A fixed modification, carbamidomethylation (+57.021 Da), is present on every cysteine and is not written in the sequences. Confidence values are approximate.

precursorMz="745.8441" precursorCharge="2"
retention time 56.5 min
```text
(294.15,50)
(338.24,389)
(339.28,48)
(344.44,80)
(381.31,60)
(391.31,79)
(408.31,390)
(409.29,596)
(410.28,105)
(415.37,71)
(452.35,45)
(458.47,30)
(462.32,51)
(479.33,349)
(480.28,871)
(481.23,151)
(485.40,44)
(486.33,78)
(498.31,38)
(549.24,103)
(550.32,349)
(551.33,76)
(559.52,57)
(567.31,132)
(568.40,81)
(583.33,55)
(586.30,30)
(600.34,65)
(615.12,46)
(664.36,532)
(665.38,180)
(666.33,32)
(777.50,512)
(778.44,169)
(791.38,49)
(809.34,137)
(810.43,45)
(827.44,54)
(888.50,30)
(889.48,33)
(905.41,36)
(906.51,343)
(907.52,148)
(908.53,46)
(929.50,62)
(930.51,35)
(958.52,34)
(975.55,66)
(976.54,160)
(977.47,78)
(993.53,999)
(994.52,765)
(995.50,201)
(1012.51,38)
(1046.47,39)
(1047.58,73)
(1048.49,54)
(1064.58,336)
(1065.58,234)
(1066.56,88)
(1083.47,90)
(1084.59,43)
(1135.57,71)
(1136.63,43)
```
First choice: EPEAASELNAANM(+15.99)K
Match confidence: high
PTMs: oxidation on M13; Molecular formula: C60H99N17O25S; Precursor mass error: +1.2 ppm; Intensity explained: 84%; Backbone bonds with an ion: 10 of 13; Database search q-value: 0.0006; Protein match: Two-component response regulator (Bd0233, Q6MR66); Observed mass: 1489.674 Da; Stretches of unproven order: E1-E3, M13-K14
Fragment annotation:
```text
(294.15,50) [y2]
(338.24,389) [b3-H2O]
(339.28,48) [n/a]
(344.44,80) [n/a]
(381.31,60) [n/a]
(391.31,79) [y3-NH3]
(408.31,390) [y3]
(409.29,596) [b4-H2O]
(410.28,105) [b4-H2O 13C]
(415.37,71) [n/a]
(452.35,45) [n/a]
(458.47,30) [n/a]
(462.32,51) [y4-NH3]
(479.33,349) [y4]
(480.28,871) [b5-H2O]
(481.23,151) [b5-H2O 13C]
(485.40,44) [n/a]
(486.33,78) [n/a]
(498.31,38) [b5]
(549.24,103) [n/a]
(550.32,349) [y5]
(551.33,76) [y5 13C]
(559.52,57) [n/a]
(567.31,132) [b6-H2O]
(568.40,81) [n/a]
(583.33,55) [n/a]
(586.30,30) [n/a]
(600.34,65) [n/a]
(615.12,46) [n/a]
(664.36,532) [y6]
(665.38,180) [y6 13C]
(666.33,32) [n/a]
(777.50,512) [y7]
(778.44,169) [y7 13C]
(791.38,49) [n/a]
(809.34,137) [b8-H2O]
(810.43,45) [b8-H2O 13C]
(827.44,54) [b8]
(888.50,30) [y8-H2O]
(889.48,33) [y8-NH3]
(905.41,36) [n/a]
(906.51,343) [y8]
(907.52,148) [y8 13C]
(908.53,46) [n/a]
(929.50,62) [n/a]
(930.51,35) [n/a]
(958.52,34) [n/a]
(975.55,66) [y9-H2O]
(976.54,160) [y9-NH3]
(977.47,78) [y9-NH3 13C]
(993.53,999) [y9]
(994.52,765) [y9 13C]
(995.50,201) [n/a]
(1012.51,38) [b10]
(1046.47,39) [y10-H2O]
(1047.58,73) [y10-NH3]
(1048.49,54) [y10-NH3 13C]
(1064.58,336) [y10]
(1065.58,234) [n/a]
(1066.56,88) [n/a]
(1083.47,90) [b11]
(1084.59,43) [b11 13C]
(1135.57,71) [y11]
(1136.63,43) [y11 13C]
```

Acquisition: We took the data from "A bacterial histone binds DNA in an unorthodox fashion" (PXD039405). The sample: organism: Bdellovibrio bacteriovorus; material: cells; extract: sucrose gradient top fraction (soluble cytosolic proteins); method: LTQ Orbitrap Velos, CID, 120 min stepped gradient. Peptides were produced with trypsin as the protease. Which fragmentation method? CID. The fragment scans are low resolution (about ±0.5 m/z).